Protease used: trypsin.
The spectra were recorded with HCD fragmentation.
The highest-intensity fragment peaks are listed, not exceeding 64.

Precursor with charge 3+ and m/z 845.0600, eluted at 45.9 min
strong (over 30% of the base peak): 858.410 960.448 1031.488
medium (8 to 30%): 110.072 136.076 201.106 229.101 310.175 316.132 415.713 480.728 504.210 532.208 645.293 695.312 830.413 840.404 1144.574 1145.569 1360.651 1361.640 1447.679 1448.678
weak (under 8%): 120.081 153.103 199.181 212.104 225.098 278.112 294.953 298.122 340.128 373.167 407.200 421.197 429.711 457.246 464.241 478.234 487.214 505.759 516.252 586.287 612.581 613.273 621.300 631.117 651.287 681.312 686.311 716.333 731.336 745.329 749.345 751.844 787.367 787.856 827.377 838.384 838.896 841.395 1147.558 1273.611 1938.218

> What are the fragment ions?
y2 310.175; y3 457.246; y4 586.287; y5 749.345; y7 960.448; y7++ 480.728; y8 1031.488; y8++ 516.252; y9 1144.574; y10 1273.611; y11 1360.651; y12 1447.679; y14++ 838.384; b2 225.098; b3 340.128; b6 745.329; b6++ 373.167; b7 858.410; b7++ 429.711; b8++ 478.234; b12++ 695.312; b13++ 751.844; b14++ 787.367; y5-H2O 731.336; b5-H2O 613.273; b7-H2O 840.404; b7-NH3 841.395; b7-NH3++ 421.197; b12-H2O++ 686.311; b15-NH3++ 827.377; a7 830.413; internal PM-CO 201.106; internal PN 212.104; internal PM 229.101; internal YN 278.112; internal PMS-H2O 298.122; internal PMS 316.132; internal PNYE 504.210; internal PMSSE 532.208; internal PMSSEI 645.293; imm(H) 110.072; imm(F) 120.081; imm(Y) 136.076; y9 iso1 1145.569; y12 iso1 1448.678

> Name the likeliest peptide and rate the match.
HSDKYNIPMSSEIAPNYEFYK - near certain

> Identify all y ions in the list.
y2, y3, y4, y5, y7, y8, y9, y10, y11, y12 and y14.